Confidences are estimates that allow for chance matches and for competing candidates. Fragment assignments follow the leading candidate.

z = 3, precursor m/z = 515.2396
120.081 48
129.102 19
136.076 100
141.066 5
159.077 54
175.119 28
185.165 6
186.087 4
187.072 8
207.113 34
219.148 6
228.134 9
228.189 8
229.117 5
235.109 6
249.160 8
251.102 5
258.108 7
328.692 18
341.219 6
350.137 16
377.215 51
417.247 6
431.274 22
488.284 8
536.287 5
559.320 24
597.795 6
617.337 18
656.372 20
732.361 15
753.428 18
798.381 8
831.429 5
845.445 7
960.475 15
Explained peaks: y4 at 431.274, y6 +AD at 617.337, y7 +D at 732.361, y8 +L at 845.445, y9 +D at 960.475, y11 2+ +SF at 597.795, b2 +DA at 187.072, b3 +Y at 350.137, y1-H2O at 129.102, a2 at 159.077, int. AY-CO at 207.113, int. DL at 229.117, int. AY at 235.109, int. YS at 251.102, imm(F) at 120.081, imm(Y) at 136.076
Candidate peptides:
- DAYSFDLDADGARK | 0.99
Modifications: none | Molecular formula: C66H98N18O25 | Mass error: +1.2 ppm | Intensity explained: 60% | Organism: Caulobacter vibrioides | Measured neutral mass: 1542.697 Da
Probably mixed in: IVQELESGQAALER (3+, m/z 514.94): y1 at 175.119, b3 at 341.219, y3 at 417.247, y4 at 488.284, y5 at 559.320, y8 at 831.429

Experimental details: The sample under study is from Caulobacter vibrioides. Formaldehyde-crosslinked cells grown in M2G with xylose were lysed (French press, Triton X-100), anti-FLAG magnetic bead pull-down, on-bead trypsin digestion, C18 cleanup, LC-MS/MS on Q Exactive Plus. Experimental condition: strain: NA1000 derivative; material: cells; extract: anti-FLAG co-immunoprecipitation after formaldehyde crosslinking. The protease used was trypsin. Peptides were fragmented with HCD and the spectra were recorded on Q Exactive Plus.